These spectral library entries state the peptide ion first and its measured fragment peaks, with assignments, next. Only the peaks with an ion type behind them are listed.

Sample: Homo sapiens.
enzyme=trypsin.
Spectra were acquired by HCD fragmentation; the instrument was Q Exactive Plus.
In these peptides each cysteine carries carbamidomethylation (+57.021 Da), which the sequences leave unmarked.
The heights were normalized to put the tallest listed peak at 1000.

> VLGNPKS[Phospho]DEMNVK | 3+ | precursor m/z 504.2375
[
m/z = 102.055; abundance = 256; label = immonium E
m/z = 104.053; abundance = 51; label = immonium M
m/z = 129.102; abundance = 1000; label = y(1)-H2O+
m/z = 130.086; abundance = 185; label = y(1)-NH3+
m/z = 147.113; abundance = 368; label = y(1)+
m/z = 185.165; abundance = 628; label = a(2)+
m/z = 213.160; abundance = 165; label = b(2)+
m/z = 246.181; abundance = 89; label = y(2)+
m/z = 515.256; abundance = 363; label = y(9)-H3PO4++
m/z = 564.244; abundance = 461; label = y(9)++
m/z = 600.787; abundance = 192; label = y(11)-H3PO4++
m/z = 649.781; abundance = 137; label = y(11)++
m/z = 657.324; abundance = 170; label = y(12)-H3PO4++
m/z = 706.317; abundance = 44; label = y(12)++
m/z = 804.352; abundance = 276; label = y(7)-H3PO4+
m/z = 1029.495; abundance = 47; label = y(9)-H3PO4+
]
Certainty: 99%

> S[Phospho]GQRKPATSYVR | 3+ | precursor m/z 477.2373
[
m/z = 112.088; abundance = 45; label = immonium R-NH3
m/z = 127.050; abundance = 39; label = b(2)-H3PO4+
m/z = 136.075; abundance = 95; label = immonium Y
m/z = 141.103; abundance = 43; label = internal PA-CO
m/z = 158.092; abundance = 31; label = y(1)-NH3+
m/z = 169.097; abundance = 51; label = internal PA
m/z = 175.119; abundance = 320; label = y(1)+
m/z = 226.154; abundance = 41; label = internal KP
m/z = 255.108; abundance = 45; label = b(3)-H3PO4+
m/z = 270.156; abundance = 54; label = b(5)-H3PO4++
m/z = 274.188; abundance = 29; label = y(2)+
m/z = 318.682; abundance = 104; label = b(6)-H3PO4++
m/z = 354.201; abundance = 148; label = b(7)-H3PO4++
m/z = 394.182; abundance = 27; label = b(7)-H2O++
m/z = 397.214; abundance = 92; label = y(7)++
m/z = 411.208; abundance = 88; label = b(4)-H3PO4+
m/z = 413.260; abundance = 29; label = internal QRK
m/z = 437.251; abundance = 126; label = y(3)+
m/z = 444.578; abundance = 1000; label = precursor-H3PO4+++
m/z = 470.284; abundance = 43; label = internal GQRK
m/z = 524.283; abundance = 362; label = y(4)+
m/z = 625.331; abundance = 464; label = y(5)+
m/z = 696.366; abundance = 200; label = y(6)+
m/z = 793.427; abundance = 160; label = y(7)+
]
Certainty: 99%